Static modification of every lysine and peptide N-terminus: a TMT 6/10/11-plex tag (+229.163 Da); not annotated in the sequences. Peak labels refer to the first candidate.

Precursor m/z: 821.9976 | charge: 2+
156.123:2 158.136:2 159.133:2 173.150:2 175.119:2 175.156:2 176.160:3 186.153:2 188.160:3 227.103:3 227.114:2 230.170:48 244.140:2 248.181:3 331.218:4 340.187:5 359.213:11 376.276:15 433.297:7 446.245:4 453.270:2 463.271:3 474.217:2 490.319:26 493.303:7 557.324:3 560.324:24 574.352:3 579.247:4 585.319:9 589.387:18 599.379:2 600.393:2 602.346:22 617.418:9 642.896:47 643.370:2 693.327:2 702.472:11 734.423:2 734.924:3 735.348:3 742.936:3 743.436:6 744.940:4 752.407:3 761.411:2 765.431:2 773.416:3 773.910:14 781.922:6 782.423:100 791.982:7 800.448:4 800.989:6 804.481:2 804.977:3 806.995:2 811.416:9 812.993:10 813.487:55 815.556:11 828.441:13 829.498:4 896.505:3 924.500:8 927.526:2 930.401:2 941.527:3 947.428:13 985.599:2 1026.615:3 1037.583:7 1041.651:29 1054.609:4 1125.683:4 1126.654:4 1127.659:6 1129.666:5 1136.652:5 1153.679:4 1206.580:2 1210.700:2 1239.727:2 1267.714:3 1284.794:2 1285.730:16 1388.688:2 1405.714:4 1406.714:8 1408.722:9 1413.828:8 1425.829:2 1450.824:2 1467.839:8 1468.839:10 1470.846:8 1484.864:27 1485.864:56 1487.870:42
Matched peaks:
y1 376.276
y2 433.297
y3 490.319
y4 589.387
y5 702.472
y6 815.556
y8 1041.651
y9++ 599.379
y10 1284.794
y10++ 642.896
b1 359.213
b2 446.245
b3 602.346
b5 828.441
b6 941.527
b7 1054.609
b8 1153.679
b9 1210.700
b10 1267.714
b3-NH3 585.319
b5-NH3 811.416
b6-NH3 924.500
b7-NH3 1037.583
b8-NH3 1136.652
a1 331.218
a3 574.352
a5 800.448
a7 1026.615
a8 1125.683
a10 1239.727
precursor-H2O++ 812.993
precursor-NH3++ 813.487
internal PEI 340.187
internal PEII 453.270
tag ion 230.170
Rank 1: ESRPEIIVGGK
Probability: 0.99
Molecular formula: C67[13C]8H129N17[15N]2O21; Calculated mass: 1641.9820 Da; Mass error: -0.8 ppm; Intensity explained: 45%; Backbone bonds with an ion: 9 of 10; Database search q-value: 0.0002; Protein's organism: Drosophila melanogaster

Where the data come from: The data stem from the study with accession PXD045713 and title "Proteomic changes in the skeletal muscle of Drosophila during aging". The sample derives from Drosophila melanogaster. Experimental condition: run type: fraction series; strain: w1118; material: thorax (skeletal muscle), male; mixed conditions: age 1 week and 8 weeks; fraction: 15. For digestion, trypsin was used. Instrument and fragmentation method: Orbitrap Fusion, HCD.